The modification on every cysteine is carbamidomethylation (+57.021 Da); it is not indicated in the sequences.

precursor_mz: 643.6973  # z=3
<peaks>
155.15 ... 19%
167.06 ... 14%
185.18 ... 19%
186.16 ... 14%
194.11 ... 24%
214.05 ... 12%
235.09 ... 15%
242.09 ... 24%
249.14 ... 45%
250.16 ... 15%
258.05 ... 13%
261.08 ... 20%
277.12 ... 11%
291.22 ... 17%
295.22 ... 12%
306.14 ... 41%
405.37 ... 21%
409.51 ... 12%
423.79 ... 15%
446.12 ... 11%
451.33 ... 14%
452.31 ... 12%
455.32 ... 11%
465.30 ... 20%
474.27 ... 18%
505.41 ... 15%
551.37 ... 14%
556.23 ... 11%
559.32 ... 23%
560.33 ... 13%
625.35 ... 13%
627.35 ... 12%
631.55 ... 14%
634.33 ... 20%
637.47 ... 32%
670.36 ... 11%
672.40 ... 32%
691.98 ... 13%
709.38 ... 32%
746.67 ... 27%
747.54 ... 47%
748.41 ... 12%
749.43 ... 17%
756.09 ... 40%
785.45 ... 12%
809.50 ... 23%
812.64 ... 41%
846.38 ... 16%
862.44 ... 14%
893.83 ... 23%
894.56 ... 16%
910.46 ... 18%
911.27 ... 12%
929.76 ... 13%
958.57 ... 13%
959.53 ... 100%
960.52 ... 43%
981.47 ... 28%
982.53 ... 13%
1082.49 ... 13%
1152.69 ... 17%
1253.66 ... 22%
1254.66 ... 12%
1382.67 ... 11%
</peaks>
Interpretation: AAYLQETGK(+8.01)PLDETLK(+8.01)K(+8.01)
Confidence in the match: 0.99
Theoretical neutral mass: 1928.0681 Da; Matched intensity: 40%; Source protein: Annexin A1 (ANXA1, P04083); Protein positions: 82-98; Species: Homo sapiens; Order not fixed by the main ion series: G8-K9, T14-L15
Fragment matches: 155.15 -> y1; 291.22 -> y2; 306.14 -> b3; 505.41 -> y4; 627.35 -> y11++; 634.33 -> y5; 637.47 -> p-H2O+++; 691.98 -> y12++; 749.43 -> y6; 756.09 -> y13++; 812.64 -> y14++; 862.44 -> y7; 893.83 -> y15++; 929.76 -> y16++; 959.53 -> y8; 960.52 -> y8 iso1; 1152.69 -> y10; 1253.66 -> y11; 1254.66 -> y11 iso1; 1382.67 -> y12

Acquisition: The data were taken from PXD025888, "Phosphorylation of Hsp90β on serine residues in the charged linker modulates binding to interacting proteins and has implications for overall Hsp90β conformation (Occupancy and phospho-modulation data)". The sample was obtained from Homo sapiens. The experiment used Orbitrap Fusion as its mass spectrometer. Fragments were measured at unit resolution, so match them within 0.5 m/z.